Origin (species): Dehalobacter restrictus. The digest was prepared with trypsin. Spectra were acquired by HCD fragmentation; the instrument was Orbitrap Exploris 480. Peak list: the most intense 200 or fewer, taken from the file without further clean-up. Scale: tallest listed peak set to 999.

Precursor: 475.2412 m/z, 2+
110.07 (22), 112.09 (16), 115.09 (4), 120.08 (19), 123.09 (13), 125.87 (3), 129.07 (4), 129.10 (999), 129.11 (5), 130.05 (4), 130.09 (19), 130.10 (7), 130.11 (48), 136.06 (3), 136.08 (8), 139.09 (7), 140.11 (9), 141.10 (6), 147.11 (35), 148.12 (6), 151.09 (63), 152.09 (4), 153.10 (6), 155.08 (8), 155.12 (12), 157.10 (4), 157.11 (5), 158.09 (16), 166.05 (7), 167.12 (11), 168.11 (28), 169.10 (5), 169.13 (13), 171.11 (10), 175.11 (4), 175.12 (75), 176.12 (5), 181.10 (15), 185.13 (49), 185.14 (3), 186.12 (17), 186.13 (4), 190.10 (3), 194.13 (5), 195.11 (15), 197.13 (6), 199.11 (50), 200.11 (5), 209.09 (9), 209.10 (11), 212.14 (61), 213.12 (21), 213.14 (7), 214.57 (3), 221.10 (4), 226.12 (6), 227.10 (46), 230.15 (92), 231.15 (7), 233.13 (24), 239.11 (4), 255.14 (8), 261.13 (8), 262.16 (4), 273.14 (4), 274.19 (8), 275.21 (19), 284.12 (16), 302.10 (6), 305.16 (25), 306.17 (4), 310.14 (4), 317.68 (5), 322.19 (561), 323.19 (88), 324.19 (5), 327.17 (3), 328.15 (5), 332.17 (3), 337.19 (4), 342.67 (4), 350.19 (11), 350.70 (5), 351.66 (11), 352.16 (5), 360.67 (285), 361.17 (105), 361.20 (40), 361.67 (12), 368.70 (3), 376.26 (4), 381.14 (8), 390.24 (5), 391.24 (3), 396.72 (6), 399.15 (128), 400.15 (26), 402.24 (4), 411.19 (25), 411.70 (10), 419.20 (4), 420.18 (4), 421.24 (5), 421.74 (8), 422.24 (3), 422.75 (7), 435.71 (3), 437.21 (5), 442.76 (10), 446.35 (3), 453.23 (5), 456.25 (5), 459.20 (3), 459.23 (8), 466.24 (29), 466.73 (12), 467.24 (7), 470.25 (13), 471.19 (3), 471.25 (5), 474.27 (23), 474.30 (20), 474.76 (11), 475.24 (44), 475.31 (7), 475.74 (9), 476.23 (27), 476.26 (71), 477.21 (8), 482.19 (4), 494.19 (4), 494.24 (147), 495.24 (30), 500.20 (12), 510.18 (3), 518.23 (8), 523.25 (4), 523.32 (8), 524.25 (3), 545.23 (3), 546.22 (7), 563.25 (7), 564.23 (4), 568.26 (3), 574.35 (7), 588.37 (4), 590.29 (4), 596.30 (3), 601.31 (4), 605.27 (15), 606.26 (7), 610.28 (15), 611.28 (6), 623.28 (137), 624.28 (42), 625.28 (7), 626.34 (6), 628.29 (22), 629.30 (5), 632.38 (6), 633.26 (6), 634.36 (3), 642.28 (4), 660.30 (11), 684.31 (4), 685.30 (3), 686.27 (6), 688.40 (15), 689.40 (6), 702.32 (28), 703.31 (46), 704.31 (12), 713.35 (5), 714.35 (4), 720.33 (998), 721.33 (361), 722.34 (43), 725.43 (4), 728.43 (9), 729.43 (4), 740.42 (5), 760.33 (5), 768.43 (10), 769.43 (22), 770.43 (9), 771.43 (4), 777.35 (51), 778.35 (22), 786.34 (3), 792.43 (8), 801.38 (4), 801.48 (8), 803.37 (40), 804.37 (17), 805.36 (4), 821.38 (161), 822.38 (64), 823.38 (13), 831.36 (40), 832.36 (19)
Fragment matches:
y1 +R 175.12
y2 +F 322.19
y3 +D 437.21
y4 +G 494.24
y5 +E 623.28
y6 +P 720.33
y6^2 360.67
y7 +T 821.38
y7^2 411.19
b2 +KT 230.15
b4 +PE 456.25
b6 +GD 628.29
y1-H2O 157.11
y1-NH3 158.09
y2-NH3 305.16
y3-H2O 419.20
y3-NH3 420.18
y4-H2O 476.23
y4-NH3 477.21
y5-H2O 605.27
y6-H2O 702.32
y6-NH3 703.31
y6-H2O^2 351.66
y7-H2O 803.37
b2-H2O 212.14
b2-NH3 213.12
b6-H2O 610.28
precursor-H2O^2 466.24
precursor^2 475.24
int TP-CO 171.11
int TP-H2O 181.10
int TP 199.11
int PE-H2O 209.09
int PE 227.10
int PEG 284.12
int EGD 302.10
int TPE-H2O 310.14
int TPE 328.15
int PEGD 399.15
int PEGDF 546.22
imm. R-NH3 112.09
imm. F 120.08
imm. R 129.11
y1 isotope 176.12
int TP isotope 200.11
b2-H2O isotope 213.14
b2 isotope 231.15
y2-NH3 isotope 306.17
y2 isotope 323.19
y6-H2O^2 isotope 352.16
y6^2 isotope 361.17
y6^2 2nd isotope 361.67
int PEGD isotope 400.15
y7^2 isotope 411.70
precursor-H2O^2 isotope 466.73
precursor-H2O^2 2nd isotope 467.24
precursor^2 isotope 475.74
y4 isotope 495.24
b6-H2O isotope 611.28
y5 isotope 624.28
y5 2nd isotope 625.28
b6 isotope 629.30
y6-NH3 isotope 704.31
y6 isotope 721.33
y6 2nd isotope 722.34
y7 isotope 822.38
y7 2nd isotope 823.38
Match: KTPEGDFR (very strong)
Elemental formula: C41H64N12O14
Theoretical neutral mass: 948.4665 Da
Mass error: +1.4 ppm
Matched intensity: 64%
Backbone bonds with an ion: 7 of 7
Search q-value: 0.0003
Measured neutral mass: 948.468 Da
Residues whose order the peaks leave open: none
Apparently also in the isolation window: M(ox)LNAIDKK [z=2] - y1 147.11, b2 261.13, y2 275.21, y3 390.24, y5 574.35, y6 688.40, y7 801.48